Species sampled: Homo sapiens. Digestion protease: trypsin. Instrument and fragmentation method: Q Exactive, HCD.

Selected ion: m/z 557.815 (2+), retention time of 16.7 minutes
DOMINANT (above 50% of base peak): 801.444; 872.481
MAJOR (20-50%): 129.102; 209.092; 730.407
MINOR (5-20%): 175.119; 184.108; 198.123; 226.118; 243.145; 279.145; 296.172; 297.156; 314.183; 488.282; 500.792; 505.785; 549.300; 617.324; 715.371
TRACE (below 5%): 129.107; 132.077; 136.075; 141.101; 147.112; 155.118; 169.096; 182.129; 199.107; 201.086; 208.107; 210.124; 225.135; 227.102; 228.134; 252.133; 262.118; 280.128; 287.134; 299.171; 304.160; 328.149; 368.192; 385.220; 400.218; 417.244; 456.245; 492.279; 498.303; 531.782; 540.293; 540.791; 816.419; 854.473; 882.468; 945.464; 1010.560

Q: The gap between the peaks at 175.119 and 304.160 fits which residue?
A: Observed 129.041, residue mass 129.043, matched to glutamate (E).

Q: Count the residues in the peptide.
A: Residues: 10.

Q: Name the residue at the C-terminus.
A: R, that is, arginine.

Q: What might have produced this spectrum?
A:
  NKAALEAIER (prob. 0.99)

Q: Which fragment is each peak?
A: 175.119 y1, 201.086 internal-EA, 225.135 b2-H2O, 226.118 b2-NH3, 243.145 b2, 287.134 y2-NH3, 296.172 b3-H2O, 297.156 b3-NH3, 304.160 y2, 314.183 b3, 368.192 b4-NH3, 385.220 b4, 400.218 y3-NH3, 417.244 y3, 488.282 y4, 492.279 y9-NH3 2+, 498.303 b5, 500.792 y9 2+, 549.300 parent-NH3 2+, 617.324 y5, 730.407 y6, 801.444 y7, 854.473 y8-H2O, 872.481 y8